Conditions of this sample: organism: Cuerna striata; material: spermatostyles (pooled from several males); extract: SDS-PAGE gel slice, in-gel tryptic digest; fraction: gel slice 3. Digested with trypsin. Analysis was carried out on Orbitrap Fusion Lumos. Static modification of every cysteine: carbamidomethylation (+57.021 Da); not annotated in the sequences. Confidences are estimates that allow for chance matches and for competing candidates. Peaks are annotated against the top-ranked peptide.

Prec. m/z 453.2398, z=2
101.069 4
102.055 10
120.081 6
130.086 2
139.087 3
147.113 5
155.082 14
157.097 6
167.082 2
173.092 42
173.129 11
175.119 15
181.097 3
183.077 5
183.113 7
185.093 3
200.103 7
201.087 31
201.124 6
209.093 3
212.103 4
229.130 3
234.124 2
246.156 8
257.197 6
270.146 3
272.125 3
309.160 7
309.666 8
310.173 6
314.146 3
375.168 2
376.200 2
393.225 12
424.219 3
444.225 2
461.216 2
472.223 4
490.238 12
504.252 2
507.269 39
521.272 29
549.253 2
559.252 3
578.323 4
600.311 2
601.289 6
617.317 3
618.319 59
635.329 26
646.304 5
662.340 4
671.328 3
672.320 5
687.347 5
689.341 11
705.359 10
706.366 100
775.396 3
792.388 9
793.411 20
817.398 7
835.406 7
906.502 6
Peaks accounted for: 130.09: y1-NH3, 147.11: y1, 173.13: a2, 183.11: b2-H2O, 201.12: b2, 270.15: b3-H2O, 309.67: y5 2+, 310.17: y2, 375.17: int. PNY, 424.22: y3, 472.22: int. PPNY, 521.27: y4, 618.32: y5, 687.35: y6-H2O, 705.36: y6, 792.39: y7
Proposed peptide: LSSPPNYK
Confidence in the match: 0.99
Runners-up: none
Modifications: none
Molecular formula: C41H64N10O13
Monoisotopic mass: 904.4654 Da
Error: -0.4 ppm
Explained intensity: 26%
Precursor neutral mass: 904.465 Da
Order taken from the database: none
Another precursor seems to contribute: AEAQNFAR [z=2] - 175.12: y1, 201.09: b2, 246.16: y2, 272.13: b3, 393.23: y3, 507.27: y4, 635.33: y5, 706.37: y6, 835.41: y7